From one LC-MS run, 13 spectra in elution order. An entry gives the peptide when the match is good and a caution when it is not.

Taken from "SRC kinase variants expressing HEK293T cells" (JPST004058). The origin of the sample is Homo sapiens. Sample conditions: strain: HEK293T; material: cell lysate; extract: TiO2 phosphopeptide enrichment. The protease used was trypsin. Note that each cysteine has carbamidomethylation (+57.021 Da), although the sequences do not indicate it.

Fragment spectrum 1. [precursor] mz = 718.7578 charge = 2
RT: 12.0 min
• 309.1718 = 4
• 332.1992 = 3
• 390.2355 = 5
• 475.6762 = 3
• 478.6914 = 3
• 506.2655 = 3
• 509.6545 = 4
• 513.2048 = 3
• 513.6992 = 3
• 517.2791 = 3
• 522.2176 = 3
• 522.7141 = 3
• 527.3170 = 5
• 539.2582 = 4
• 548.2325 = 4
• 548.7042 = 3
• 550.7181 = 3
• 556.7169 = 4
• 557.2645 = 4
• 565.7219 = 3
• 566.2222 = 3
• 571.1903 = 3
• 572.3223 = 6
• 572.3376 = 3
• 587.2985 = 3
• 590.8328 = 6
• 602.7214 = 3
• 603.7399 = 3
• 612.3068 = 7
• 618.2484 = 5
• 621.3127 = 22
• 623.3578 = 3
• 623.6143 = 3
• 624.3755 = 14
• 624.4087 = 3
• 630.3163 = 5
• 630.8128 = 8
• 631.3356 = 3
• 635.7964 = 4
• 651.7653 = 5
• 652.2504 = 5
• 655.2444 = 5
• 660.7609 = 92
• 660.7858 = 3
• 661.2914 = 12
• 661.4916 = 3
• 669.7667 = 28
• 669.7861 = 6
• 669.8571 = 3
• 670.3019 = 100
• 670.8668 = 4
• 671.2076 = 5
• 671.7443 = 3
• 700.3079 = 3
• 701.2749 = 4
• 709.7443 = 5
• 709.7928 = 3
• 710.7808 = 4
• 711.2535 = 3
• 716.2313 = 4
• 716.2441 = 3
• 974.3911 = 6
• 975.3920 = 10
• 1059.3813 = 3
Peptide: [-17.0265]-QPSS[+79.9663]PY[+79.9663]EDKDK (prob. 0.85); [-17.0265]-QPS[+79.9663]SPY[+79.9663]EDKDK (prob. 0.05)
Molecular formula: C55H83N13O28P2
Cleavages seen: 3 of 10
Species: Homo sapiens
Annotation, taking the likeliest candidate: 390.2355 y3, 974.3911 y7, 571.1903 y8++, 478.6914 y7-H2O++, 522.2176 y8-H3PO4++, 565.7219 y9-H3PO4++, 669.7667 parent-H3PO4++, 709.7443 parent-H2O++, 522.7141 y8-H3PO4++ isotope, 566.2222 y9-H3PO4++ isotope

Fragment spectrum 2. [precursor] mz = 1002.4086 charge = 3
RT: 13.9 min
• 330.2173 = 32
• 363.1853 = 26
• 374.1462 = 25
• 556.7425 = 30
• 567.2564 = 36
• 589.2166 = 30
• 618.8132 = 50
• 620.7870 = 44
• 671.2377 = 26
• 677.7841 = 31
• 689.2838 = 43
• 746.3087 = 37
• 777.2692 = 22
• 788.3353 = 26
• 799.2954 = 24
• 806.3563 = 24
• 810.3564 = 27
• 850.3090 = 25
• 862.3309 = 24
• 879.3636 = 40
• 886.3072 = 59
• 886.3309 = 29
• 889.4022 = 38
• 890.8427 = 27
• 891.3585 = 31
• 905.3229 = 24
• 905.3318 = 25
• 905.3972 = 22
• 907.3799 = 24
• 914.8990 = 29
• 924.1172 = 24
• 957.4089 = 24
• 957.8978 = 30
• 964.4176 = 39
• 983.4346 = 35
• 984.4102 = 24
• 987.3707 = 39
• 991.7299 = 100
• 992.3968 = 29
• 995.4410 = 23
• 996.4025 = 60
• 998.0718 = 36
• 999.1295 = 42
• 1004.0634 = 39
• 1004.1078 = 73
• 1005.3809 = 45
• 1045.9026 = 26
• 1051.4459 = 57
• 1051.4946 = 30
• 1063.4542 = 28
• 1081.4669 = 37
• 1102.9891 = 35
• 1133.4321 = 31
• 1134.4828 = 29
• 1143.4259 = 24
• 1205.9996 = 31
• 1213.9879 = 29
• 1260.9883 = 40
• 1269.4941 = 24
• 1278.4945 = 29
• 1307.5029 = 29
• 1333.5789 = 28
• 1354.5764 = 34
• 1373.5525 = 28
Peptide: S[+79.9663]SSTSSSTVTSSAGSEQQNQSSSGSESTDK (prob. 0.15); SSSTSSS[+79.9663]TVTSSAGSEQQNQSSSGSESTDK (prob. 0.15); SSSTSS[+79.9663]STVTSSAGSEQQNQSSSGSESTDK (prob. 0.15); SSSTS[+79.9663]SSTVTSSAGSEQQNQSSSGSESTDK (prob. 0.15)
Annotation, taking the likeliest candidate: 363.1853 y3, 810.3564 y8, 984.4102 y10, 556.7425 y11++, 1354.5764 y13, 677.7841 y13++, 957.4089 y19++, 1051.4459 y21++, 1005.3809 b10, 1307.5029 b14, 879.3636 y9-H2O, 992.3968 y20-NH3++, 806.3563 b9-H3PO4, 886.3072 b9-H2O, 987.3707 b10-H2O, 1081.4669 b12-H3PO4, 996.4025 parent-H2O+++

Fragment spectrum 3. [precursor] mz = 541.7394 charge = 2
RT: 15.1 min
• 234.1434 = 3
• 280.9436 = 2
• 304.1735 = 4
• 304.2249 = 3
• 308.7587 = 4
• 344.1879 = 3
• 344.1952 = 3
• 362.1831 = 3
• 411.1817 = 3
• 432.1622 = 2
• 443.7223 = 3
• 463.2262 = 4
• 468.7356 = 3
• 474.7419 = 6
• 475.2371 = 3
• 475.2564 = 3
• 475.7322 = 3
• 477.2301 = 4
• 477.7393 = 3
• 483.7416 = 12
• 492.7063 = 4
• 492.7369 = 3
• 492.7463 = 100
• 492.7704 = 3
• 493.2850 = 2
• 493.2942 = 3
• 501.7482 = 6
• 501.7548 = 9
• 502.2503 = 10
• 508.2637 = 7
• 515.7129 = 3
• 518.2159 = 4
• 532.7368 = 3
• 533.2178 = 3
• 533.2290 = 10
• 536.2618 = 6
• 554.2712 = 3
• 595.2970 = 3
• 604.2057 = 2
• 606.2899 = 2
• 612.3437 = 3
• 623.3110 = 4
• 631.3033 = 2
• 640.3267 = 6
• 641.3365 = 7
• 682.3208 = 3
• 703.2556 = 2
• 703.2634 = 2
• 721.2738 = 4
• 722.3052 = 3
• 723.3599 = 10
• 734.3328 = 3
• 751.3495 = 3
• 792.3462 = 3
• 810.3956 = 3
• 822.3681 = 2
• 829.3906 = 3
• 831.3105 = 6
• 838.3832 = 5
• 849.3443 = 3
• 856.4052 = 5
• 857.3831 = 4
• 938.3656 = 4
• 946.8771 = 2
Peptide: RFSYS[+79.9663]QSK (prob. 0.65); RFS[+79.9663]YSQSK (prob. 0.30)
Species: Homo sapiens
Annotation, taking the likeliest candidate: 234.1434 y2, 304.1735 b2, 554.2712 b4, 721.2738 b5, 849.3443 b6, 344.1952 y3-H2O, 536.2618 b4-H2O, 703.2634 b5-H2O, 751.3495 b6-H3PO4, 831.3105 b6-H2O, 838.3832 b7-H3PO4, 492.7463 parent-H3PO4++, 532.7368 parent-H2O++, 533.2290 parent-NH3++

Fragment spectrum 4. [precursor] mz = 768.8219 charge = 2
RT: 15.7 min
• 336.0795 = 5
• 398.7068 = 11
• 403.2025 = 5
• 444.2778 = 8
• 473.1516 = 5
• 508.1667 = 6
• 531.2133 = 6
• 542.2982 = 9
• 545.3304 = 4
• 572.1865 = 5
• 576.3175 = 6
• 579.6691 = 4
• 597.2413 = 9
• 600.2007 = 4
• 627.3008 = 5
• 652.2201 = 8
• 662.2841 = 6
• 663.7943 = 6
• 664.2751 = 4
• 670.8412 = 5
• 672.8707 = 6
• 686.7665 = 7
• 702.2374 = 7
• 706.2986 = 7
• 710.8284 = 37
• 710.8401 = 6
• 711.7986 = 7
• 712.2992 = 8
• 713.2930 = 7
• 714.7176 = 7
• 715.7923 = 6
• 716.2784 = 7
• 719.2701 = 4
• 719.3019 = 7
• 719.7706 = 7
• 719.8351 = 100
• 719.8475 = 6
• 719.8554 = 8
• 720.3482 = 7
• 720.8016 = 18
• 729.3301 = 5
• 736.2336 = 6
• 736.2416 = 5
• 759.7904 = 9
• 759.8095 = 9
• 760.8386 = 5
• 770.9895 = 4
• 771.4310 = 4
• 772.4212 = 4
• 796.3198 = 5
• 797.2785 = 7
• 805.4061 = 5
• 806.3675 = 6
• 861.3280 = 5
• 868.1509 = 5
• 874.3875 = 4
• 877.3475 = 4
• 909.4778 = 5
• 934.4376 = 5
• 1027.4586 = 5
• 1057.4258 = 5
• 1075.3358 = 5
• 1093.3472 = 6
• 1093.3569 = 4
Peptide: RSSTS[+79.9663]S[+79.9663]EPTPTVK (prob. 0.15); RSS[+79.9663]TSS[+79.9663]EPTPTVK (prob. 0.10); RS[+79.9663]STSS[+79.9663]EPTPTVK (prob. 0.10); RSS[+79.9663]TS[+79.9663]SEPTPTVK (prob. 0.10)
Annotation, taking the likeliest candidate: 444.2778 y4, 545.3304 y5, 771.4310 y7, 1093.3569 b9, 797.2785 b7-H3PO4, 1075.3358 b9-H2O, 597.2413 b11-H3PO4++, 686.7665 b12-H2O++, 719.8351 parent-H3PO4++, 759.8095 parent-H2O++

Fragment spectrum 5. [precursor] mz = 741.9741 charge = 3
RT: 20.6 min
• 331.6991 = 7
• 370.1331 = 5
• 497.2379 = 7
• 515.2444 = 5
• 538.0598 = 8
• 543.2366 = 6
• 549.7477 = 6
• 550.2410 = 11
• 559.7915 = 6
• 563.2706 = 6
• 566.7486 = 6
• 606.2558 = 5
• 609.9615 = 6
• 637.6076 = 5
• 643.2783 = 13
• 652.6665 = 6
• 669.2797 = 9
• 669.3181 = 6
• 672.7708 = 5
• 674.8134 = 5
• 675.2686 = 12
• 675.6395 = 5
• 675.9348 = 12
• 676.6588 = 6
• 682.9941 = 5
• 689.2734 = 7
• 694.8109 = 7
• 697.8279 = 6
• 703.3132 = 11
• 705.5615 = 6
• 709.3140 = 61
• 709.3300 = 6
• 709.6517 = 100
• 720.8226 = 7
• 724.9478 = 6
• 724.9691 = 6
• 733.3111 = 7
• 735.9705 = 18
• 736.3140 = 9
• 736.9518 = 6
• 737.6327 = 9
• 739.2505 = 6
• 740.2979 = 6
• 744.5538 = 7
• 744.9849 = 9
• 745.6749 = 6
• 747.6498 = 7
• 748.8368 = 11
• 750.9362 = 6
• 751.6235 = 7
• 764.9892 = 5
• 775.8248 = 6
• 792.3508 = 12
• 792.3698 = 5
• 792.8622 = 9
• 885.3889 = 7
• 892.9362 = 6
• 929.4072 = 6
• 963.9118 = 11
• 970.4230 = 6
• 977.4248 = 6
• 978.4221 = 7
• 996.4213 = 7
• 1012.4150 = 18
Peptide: SLSS[+79.9663]GESGPGS[+79.9663]PTHSHSLSPR (prob. 0.30); SLS[+79.9663]SGESGPGS[+79.9663]PTHSHSLSPR (prob. 0.20); S[+79.9663]LSSGESGPGS[+79.9663]PTHSHSLSPR (prob. 0.15)
Annotation, taking the likeliest candidate: 559.7915 y10++, 643.2783 y11++, 748.8368 y14++, 792.3508 y15++, 885.3889 y17++, 1012.4150 y19++, 675.2686 y19+++, 543.2366 b6-H3PO4, 709.3140 parent-H3PO4+++, 735.9705 parent-H2O+++, 709.6517 parent-H3PO4+++ isotope

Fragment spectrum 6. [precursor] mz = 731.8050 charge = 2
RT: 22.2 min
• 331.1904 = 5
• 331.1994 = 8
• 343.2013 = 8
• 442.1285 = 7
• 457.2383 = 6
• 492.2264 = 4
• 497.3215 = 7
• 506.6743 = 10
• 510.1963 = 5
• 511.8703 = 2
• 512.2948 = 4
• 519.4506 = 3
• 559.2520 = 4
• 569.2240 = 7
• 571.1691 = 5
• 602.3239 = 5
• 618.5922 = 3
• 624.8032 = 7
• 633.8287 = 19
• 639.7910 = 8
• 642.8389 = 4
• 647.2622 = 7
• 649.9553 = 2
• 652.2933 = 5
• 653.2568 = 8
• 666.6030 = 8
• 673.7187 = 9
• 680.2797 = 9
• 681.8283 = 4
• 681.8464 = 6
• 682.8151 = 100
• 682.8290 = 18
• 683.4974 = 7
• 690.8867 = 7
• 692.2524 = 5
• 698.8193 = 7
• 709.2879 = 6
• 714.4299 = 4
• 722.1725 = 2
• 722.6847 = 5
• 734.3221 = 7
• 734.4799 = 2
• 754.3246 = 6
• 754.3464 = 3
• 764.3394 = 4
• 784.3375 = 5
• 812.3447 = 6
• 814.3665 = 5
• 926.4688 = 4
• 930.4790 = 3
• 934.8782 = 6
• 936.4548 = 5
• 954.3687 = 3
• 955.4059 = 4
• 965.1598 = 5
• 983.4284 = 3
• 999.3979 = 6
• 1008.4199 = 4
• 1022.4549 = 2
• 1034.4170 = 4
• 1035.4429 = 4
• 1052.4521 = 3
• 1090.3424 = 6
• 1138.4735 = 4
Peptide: KVDS[+79.9663]PFGPGS[+79.9663]PSK (prob. 0.80); KVDS[+79.9663]PFGPGSPS[+79.9663]K (prob. 0.20)
Species: Homo sapiens
Annotation, taking the likeliest candidate: 331.1994 y3, 709.2879 y7, 343.2013 b3, 510.1963 b4, 754.3246 b6, 457.2383 y5-H3PO4, 692.2524 y7-NH3, 1022.4549 y10-H3PO4, 569.2240 y11-H3PO4++, 1034.4170 b10-H3PO4, 682.8151 parent-H3PO4++

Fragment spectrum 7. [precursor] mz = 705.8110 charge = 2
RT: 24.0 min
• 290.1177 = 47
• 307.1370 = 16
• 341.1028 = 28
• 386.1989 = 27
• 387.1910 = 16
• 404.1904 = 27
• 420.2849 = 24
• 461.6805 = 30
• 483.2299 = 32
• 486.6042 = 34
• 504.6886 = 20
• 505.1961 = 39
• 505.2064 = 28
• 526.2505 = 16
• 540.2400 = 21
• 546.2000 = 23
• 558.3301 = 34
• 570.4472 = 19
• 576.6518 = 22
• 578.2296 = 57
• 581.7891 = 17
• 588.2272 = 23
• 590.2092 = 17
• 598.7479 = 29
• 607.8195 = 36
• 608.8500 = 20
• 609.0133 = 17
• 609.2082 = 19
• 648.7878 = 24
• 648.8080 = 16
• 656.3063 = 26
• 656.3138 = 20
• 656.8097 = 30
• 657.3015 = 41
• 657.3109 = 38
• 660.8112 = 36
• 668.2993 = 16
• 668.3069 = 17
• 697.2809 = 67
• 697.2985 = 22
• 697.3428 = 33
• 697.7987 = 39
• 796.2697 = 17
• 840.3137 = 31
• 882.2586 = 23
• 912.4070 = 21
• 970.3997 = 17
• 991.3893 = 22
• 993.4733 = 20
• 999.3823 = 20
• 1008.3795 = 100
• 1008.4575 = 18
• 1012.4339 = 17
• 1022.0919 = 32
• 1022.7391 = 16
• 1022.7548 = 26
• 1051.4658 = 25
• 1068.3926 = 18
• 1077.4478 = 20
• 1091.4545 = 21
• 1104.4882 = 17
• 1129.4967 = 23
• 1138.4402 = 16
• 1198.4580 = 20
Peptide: YRVEY[+79.9663]EALCK (prob. 0.90)
Molecular formula: C59H92N15O21PS
Cleavages seen: 3 of 9
Species: Homo sapiens
Annotation: 1091.4545 y8, 991.3893 b7, 1104.4882 b8, 290.1177 y2-NH3, 656.8097 parent-H3PO4++, 697.2985 parent-NH3++, 657.3109 parent-H3PO4++ isotope

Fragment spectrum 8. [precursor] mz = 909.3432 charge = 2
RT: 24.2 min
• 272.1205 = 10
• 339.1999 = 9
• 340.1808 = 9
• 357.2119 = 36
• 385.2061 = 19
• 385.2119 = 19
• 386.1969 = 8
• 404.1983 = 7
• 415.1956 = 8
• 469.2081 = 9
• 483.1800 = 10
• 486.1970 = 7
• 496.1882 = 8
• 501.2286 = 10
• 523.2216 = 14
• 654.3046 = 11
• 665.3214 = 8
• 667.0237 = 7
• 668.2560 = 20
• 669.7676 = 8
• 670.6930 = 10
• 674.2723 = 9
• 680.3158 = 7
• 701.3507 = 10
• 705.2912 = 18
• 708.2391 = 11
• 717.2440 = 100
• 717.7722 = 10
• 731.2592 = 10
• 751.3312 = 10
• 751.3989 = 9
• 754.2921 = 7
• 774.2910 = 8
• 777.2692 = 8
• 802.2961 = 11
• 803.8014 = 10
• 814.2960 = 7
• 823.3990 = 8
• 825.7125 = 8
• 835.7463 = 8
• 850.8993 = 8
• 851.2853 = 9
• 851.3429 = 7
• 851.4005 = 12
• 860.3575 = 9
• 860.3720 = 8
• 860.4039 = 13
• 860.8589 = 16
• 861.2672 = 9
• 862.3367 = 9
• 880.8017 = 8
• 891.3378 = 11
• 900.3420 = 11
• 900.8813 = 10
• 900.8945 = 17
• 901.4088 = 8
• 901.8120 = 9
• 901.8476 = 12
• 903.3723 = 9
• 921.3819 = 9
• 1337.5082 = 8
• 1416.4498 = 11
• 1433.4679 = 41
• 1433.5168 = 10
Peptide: VDGIPNDS[+79.9663]SDSEMEDK (prob. 0.20); VDGIPNDSS[+79.9663]DSEMEDK (prob. 0.20); VDGIPNDSSDS[+79.9663]EMEDK (prob. 0.15)
Annotation, taking the likeliest candidate: 1433.4679 y12, 717.2440 y12++, 802.2961 y14++, 272.1205 b3, 385.2061 b4, 1416.4498 y12-NH3, 668.2560 y12-H3PO4++, 708.2391 y12-H2O++, 851.2853 y15-NH3++, 357.2119 a4, 860.3575 parent-H3PO4++, 900.3420 parent-H2O++, 860.8589 parent-H3PO4++ isotope

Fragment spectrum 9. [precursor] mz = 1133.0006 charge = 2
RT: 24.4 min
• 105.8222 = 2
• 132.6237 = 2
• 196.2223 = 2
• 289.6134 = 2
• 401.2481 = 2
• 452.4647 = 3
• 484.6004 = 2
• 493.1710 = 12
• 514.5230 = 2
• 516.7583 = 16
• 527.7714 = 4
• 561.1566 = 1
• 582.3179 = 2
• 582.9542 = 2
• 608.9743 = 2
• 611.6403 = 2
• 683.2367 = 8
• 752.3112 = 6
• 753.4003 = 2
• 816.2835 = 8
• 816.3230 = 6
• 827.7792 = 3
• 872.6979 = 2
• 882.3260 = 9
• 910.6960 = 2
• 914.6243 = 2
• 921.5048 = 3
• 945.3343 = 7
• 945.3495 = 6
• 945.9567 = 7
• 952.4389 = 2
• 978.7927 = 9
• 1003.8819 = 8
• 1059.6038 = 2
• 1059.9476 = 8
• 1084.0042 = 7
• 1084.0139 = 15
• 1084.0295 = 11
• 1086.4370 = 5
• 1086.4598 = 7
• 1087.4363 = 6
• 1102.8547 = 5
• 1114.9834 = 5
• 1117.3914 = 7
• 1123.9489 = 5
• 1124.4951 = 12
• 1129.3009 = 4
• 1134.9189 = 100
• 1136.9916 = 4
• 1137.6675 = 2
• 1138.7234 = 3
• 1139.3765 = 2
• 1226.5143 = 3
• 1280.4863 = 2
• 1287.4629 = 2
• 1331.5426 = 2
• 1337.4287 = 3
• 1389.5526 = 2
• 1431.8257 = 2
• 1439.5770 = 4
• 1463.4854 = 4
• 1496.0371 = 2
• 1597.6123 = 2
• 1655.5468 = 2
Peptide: QPLTVEHM[+15.9949]Y[+79.9663]EDISQDHVK (prob. 0.45); QPLTVEHM[+15.9949]YEDIS[+79.9663]QDHVK (prob. 0.10)
Annotation, taking the likeliest candidate: 1597.6123 y12, 952.4389 b8, 1439.5770 b11, 1059.9476 b17++, 1084.0139 parent-H3PO4++, 1124.4951 parent-NH3++

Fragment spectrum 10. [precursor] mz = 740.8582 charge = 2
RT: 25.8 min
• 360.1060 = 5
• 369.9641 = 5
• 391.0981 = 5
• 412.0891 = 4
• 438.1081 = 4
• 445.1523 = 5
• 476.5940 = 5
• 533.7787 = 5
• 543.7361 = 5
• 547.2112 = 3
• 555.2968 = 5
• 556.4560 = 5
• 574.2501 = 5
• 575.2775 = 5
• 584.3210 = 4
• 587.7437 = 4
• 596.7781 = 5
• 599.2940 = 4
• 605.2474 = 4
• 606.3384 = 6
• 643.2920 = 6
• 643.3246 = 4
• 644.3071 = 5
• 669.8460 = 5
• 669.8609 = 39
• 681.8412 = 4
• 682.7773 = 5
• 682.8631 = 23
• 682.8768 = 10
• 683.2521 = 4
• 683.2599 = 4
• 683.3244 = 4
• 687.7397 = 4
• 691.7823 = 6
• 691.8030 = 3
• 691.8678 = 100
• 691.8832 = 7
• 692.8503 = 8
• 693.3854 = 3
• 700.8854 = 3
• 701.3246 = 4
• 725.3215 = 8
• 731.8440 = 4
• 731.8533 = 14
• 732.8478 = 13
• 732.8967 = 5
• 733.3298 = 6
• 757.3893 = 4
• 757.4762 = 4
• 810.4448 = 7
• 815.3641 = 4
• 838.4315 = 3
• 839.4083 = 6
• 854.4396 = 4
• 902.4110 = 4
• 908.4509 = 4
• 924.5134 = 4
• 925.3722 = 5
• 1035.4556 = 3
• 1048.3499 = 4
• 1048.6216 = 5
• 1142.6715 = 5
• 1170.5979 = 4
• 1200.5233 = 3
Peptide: EIREDLPVNTS[+79.9663]K (prob. 0.60); EIREDLPVNT[+79.9663]SK (prob. 0.30)
Species: Homo sapiens
Annotation, taking the likeliest candidate: 725.3215 y6, 643.2920 b5, 533.7787 b9++, 691.8678 parent-H3PO4++, 731.8533 parent-H2O++

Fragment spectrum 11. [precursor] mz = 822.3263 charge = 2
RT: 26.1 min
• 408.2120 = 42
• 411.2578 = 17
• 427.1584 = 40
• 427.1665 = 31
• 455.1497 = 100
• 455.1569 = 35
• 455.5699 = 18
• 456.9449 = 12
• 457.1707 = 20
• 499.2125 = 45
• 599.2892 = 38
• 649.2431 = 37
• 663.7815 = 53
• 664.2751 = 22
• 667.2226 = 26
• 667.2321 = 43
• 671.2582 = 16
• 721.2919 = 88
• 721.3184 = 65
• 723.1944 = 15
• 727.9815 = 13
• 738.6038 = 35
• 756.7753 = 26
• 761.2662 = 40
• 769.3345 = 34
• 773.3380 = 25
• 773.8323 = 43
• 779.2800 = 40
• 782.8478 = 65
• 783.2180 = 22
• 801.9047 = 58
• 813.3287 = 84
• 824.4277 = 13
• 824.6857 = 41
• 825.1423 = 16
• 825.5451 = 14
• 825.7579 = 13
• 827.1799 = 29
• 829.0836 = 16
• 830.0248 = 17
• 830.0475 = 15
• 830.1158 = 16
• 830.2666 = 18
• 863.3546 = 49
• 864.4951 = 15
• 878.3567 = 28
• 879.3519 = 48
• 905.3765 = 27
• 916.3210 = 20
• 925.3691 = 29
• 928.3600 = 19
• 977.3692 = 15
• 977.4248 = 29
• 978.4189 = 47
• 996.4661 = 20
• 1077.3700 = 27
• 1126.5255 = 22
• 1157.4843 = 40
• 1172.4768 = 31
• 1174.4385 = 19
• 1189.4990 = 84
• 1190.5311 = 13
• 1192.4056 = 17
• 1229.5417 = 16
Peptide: SDDHPDVVY[+79.9663]ETMR (prob. 0.99)
Molecular formula: C65H99N18O28PS
Cleavages seen: 6 of 12
Species: Homo sapiens
Annotation: 779.2800 y5, 878.3567 y6, 977.4248 y7, 1189.4990 y9, 663.7815 y10++, 721.2919 y11++, 455.1497 b4, 667.2321 b6, 761.2662 y5-H2O, 1172.4768 y9-NH3, 427.1584 a4, 773.3380 parent-H3PO4++, 813.3287 parent-H2O++

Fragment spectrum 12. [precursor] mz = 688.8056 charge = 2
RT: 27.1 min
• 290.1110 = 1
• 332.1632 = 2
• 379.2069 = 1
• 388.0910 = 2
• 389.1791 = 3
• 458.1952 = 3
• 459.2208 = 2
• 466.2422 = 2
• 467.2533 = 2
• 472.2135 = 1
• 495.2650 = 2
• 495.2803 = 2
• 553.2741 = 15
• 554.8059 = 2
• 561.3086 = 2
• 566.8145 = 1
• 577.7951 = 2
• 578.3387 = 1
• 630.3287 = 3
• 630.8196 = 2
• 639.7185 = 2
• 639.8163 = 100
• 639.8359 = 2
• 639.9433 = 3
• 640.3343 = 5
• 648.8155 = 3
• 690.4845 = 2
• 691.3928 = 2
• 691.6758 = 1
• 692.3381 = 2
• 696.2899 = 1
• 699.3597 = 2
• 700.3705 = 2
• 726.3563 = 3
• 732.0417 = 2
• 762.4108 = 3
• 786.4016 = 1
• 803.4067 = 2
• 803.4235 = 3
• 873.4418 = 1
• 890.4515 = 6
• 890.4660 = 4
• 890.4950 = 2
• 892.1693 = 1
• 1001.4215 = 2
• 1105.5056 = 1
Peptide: GS[+79.9663]YVSIHSSGFR (prob. 0.95)
Molecular formula: C57H86N17O21P
Cleavages seen: 6 of 11
Annotation: 379.2069 y3, 466.2422 y4, 553.2741 y5, 803.4235 y7, 890.4515 y8, 495.2650 y9++, 388.0910 b3, 290.1110 b3-H3PO4, 389.1791 b4-H3PO4, 726.3563 b7-H3PO4, 639.8163 parent-H3PO4++

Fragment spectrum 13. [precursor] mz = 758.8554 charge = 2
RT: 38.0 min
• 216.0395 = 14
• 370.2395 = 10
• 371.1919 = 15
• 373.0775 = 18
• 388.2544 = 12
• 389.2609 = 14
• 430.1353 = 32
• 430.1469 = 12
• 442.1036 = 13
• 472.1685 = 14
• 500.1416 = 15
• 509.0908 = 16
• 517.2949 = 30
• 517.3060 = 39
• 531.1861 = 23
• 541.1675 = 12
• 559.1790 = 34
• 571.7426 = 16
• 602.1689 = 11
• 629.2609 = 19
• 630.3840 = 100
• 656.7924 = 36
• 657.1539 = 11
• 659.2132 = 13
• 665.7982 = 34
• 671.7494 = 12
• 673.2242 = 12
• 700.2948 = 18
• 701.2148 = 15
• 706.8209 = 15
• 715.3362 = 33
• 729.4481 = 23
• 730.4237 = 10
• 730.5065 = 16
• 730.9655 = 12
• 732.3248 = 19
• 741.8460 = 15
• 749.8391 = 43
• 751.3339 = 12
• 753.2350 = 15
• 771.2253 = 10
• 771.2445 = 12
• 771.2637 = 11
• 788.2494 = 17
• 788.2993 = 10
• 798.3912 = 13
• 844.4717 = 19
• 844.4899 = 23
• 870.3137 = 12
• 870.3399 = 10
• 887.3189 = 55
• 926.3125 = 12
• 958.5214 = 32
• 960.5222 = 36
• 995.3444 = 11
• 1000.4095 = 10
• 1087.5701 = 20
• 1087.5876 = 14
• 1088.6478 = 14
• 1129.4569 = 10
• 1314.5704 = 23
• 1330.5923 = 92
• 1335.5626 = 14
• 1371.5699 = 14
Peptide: SVY[+79.9663]ENDVLEQLK (prob. 0.99)
Molecular formula: C63H102N15O26P
Cleavages seen: 9 of 11
Species: Homo sapiens
Annotation: 388.2544 y3, 517.2949 y4, 630.3840 y5, 729.4481 y6, 844.4717 y7, 958.5214 y8, 1087.5701 y9, 1330.5923 y10, 665.7982 y10++, 715.3362 y11++, 430.1353 b3, 559.1790 b4, 673.2242 b5, 788.2494 b6, 887.3189 b7, 1000.4095 b8, 1129.4569 b9, 656.7924 y10-H2O++, 706.8209 y11-NH3++, 541.1675 b4-H2O, 771.2253 b6-NH3, 531.1861 a4, 749.8391 parent-H2O++, 371.1919 int(LEQ), 373.0775 int(Y[+79.9663]E)